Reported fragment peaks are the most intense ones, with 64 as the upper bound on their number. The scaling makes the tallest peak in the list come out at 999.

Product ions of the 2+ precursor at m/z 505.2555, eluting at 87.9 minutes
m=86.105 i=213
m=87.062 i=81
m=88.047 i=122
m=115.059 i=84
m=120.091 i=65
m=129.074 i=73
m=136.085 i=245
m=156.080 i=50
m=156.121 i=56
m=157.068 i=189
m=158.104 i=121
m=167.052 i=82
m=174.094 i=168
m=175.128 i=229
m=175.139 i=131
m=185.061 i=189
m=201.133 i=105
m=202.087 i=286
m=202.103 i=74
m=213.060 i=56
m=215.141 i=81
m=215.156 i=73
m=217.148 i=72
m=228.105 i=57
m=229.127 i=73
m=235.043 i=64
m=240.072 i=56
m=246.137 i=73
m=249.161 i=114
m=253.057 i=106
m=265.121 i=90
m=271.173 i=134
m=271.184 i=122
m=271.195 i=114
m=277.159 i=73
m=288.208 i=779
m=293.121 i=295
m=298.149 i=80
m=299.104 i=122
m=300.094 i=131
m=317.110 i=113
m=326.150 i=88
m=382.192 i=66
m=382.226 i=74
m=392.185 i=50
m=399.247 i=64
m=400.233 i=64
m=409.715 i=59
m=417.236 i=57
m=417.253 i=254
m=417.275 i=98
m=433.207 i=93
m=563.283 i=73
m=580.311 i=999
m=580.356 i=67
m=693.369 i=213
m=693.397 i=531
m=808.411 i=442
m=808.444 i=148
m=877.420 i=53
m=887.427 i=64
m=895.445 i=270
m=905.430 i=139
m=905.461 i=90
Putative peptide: NSDLYELR
Reliability: toss-up, 50%
Also possible: NSDLYEIR (toss-up, 50%)
Mass alone cannot separate the I and L versions.
Labelled peaks, taking the likeliest candidate: y2 (288.208); y3 (417.253); y4 (580.311); y5 (693.397); y6 (808.411); y7 (895.445); b3 (317.110); y2-NH3 (271.173); y4-NH3 (563.283); b3-H2O (299.104); DLY internal (392.185)

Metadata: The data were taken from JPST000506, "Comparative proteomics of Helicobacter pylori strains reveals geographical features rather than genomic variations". Recorded for this sample: organism: Helicobacter pylori. Enzymatic digestion was performed using trypsin.